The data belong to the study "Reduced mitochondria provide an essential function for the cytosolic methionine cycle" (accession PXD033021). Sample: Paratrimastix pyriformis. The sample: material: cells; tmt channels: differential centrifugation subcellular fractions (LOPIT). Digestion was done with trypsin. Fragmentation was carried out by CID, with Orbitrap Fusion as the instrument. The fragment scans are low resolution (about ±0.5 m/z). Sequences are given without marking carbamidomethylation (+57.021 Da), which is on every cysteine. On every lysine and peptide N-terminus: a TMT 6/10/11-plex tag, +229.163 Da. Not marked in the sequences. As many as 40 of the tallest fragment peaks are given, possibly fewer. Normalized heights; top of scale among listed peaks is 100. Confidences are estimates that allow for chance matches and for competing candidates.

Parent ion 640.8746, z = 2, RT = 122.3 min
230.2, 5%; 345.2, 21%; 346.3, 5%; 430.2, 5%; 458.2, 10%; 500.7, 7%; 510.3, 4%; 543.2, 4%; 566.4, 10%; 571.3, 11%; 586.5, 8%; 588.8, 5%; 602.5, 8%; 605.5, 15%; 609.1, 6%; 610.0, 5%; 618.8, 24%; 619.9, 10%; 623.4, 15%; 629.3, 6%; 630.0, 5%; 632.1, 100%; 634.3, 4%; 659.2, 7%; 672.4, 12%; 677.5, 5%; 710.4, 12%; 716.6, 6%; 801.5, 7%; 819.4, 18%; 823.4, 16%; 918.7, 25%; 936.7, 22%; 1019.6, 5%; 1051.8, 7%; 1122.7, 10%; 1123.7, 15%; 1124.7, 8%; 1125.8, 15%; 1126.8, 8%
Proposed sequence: DILTFVTSR
Assignment confidence: confident
Elemental formula: C55[13C]4H98N13[15N]O17
Monoisotopic mass: 1279.7339 Da
Share of listed intensity explained: 54%
Backbone bonds with an ion: 7 of 8
Protein match: non-specific serine/threonine protein kinase (PAPYR_9450, A0ABQ8U8A2)
Protein positions: 914-922
Organism: Paratrimastix pyriformis
Neutral mass: 1279.735 Da
Interpreted peaks:
230.2, 5% = ?; 345.2, 21% = b1; 346.3, 5% = ?; 430.2, 5% = a2; 458.2, 10% = b2; 500.7, 7% = ?; 510.3, 4% = ?; 543.2, 4% = a3; 566.4, 10% = ?; 571.3, 11% = b3; 586.5, 8% = ?; 588.8, 5% = ?; 602.5, 8% = ?; 605.5, 15% = ?; 609.1, 6% = ?; 610.0, 5% = ?; 618.8, 24% = ?; 619.9, 10% = ?; 623.4, 15% = ?; 629.3, 6% = ?; 630.0, 5% = ?; 632.1, 100% = precursor-18^2; 634.3, 4% = ?; 659.2, 7% = ?; 672.4, 12% = b4; 677.5, 5% = ?; 710.4, 12% = y6; 716.6, 6% = ?; 801.5, 7% = b5-18; 819.4, 18% = b5; 823.4, 16% = y7; 918.7, 25% = b6; 936.7, 22% = y8; 1019.6, 5% = b7; 1051.8, 7% = ?; 1122.7, 10% = ?; 1123.7, 15% = ?; 1124.7, 8% = ?; 1125.8, 15% = ?; 1126.8, 8% = ?